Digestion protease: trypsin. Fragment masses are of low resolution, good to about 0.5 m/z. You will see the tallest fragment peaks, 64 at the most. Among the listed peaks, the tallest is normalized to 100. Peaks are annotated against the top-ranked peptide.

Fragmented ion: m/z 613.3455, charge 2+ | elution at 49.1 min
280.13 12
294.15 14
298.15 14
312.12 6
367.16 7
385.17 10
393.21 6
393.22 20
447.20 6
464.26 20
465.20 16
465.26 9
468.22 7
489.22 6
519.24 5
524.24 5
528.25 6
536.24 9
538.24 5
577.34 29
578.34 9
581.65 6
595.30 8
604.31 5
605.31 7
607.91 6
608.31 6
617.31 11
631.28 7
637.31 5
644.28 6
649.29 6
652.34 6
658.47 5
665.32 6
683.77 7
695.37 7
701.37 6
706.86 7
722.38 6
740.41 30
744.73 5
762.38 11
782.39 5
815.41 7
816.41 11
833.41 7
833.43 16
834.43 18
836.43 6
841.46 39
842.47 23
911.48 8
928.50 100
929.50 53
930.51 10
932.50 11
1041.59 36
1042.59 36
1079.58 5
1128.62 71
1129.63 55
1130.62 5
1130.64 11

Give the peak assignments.
- 280.13: b3-H2O
- 294.15: y2
- 298.15: b3
- 367.16: b4-H2O
- 385.17: b4
- 393.22: y3
- 447.20: y4-NH3
- 464.26: y4
- 468.22: b5-H2O
- 577.34: y5
- 578.34: y5 isotope
- 604.31: parent-H2O++
- 631.28: b6-H2O
- 649.29: b6
- 722.38: y6-H2O
- 740.41: y6
- 762.38: b7
- 815.41: b8-H2O
- 833.43: b8
- 841.46: y7
- 842.47: y7 isotope
- 911.48: y8-NH3
- 928.50: y8
- 929.50: y8 isotope
- 932.50: b9
- 1041.59: y9
- 1079.58: b10
- 1128.62: y10
- 1129.63: y10 isotope

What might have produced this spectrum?
PSLSTYLAVFK
Estimated confidence: 99%

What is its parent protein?
60S large subunit ribosomal protein eL21 (A0A7L5NVR5), residues 25 to 35.

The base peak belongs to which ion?
m/z 928.50 corresponds to y8, i.e. the last 8 residues (STYLAVFK), charge 1+.

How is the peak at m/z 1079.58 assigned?
The ion b10 gives the peak at m/z 1079.58; it corresponds to the first 10 residues (PSLSTYLAVF), charge 1+.